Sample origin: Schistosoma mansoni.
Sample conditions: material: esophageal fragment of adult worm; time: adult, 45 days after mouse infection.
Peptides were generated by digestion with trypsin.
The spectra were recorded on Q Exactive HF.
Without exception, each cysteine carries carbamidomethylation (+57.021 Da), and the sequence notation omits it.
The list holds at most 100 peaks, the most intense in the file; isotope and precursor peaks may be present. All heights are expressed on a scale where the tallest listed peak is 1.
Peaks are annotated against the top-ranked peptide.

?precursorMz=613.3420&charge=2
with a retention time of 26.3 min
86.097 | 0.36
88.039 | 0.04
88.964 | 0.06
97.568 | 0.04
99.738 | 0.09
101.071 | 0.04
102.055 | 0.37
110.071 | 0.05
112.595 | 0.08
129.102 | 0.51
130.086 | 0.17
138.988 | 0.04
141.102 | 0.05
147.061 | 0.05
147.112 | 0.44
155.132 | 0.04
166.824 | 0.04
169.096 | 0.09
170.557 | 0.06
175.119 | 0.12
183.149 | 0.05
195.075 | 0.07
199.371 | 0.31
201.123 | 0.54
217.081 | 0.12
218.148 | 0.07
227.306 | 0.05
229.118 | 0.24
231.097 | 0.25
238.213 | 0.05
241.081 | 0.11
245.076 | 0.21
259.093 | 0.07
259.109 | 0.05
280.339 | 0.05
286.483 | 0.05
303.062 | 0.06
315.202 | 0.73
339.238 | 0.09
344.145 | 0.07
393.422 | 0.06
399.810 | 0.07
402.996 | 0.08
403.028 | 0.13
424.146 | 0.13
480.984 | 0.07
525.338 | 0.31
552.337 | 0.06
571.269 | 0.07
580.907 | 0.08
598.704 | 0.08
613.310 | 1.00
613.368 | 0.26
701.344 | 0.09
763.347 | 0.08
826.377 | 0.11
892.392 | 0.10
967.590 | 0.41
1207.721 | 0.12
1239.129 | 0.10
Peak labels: [(86.097, "immonium L/I"), (102.055, "a1"), (129.102, "y1-18"), (130.086, "y1-17"), (141.102, "PA-28 internal"), (147.112, "y1"), (169.096, "PA internal"), (201.123, "y2-17"), (218.148, "y2"), (231.097, "a2"), (241.081, "b2-18"), (259.093, "b2"), (315.202, "y3"), (339.238, "LKP internal"), (525.338, "y5"), (701.344, "b7"), (967.590, "y10")]
Best match: EEGGSLKPLPAK, probability 90%
Formula: C54H92N14O18; Calculated mass: 1224.6714 Da; Precursor mass error: -1.6 ppm; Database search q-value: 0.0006; Source protein: Alanine--tRNA ligase (G4VNT2); Protein positions: 225-236; Species: Schistosoma mansoni; Precursor neutral mass: 1224.669 Da; Residues the ladder does not order: G3-K7, P8-L9